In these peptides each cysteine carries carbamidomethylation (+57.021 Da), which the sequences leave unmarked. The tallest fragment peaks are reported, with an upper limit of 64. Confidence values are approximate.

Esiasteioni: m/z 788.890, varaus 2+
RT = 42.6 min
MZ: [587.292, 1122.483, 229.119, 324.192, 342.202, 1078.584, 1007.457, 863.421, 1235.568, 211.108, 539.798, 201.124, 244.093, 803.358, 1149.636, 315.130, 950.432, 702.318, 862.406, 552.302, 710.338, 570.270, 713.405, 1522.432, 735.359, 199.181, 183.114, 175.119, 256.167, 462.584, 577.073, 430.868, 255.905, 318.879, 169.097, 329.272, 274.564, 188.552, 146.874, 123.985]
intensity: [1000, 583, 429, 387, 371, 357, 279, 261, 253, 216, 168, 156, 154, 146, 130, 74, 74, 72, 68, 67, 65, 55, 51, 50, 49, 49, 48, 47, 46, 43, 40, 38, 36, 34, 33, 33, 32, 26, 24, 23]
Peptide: (ac)-SVLIDGFTDPSNNR
Match confidence: very likely
Close rivals: n/a
PTMs: acetylation on the N-terminus | Monoisotopic mass: 1575.7529 Da | Intensity explained: 67% | Backbone bonds with an ion: 9 of 13 | From protein: Mothers against decapentaplegic homolog 9 (SMAD9, O15198) | Residues: 295-308 | Measured neutral mass: 1575.765 Da | Residues whose order the peaks leave open: S1-V2, P10-N13
Fragment ions: 587.292: y5, 1122.483: y10, 229.119: b2, 324.192: b3-H2O, 342.202: b3, 1007.457: y9, 1235.568: y11, 211.108: b2-H2O, 201.124: a2, 803.358: y7, 950.432: y8, 702.318: y6, 552.302: b5-H2O, 175.119: y1

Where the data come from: Sample origin: Homo sapiens. Cleaved with trypsin. Peptide fragmentation: HCD.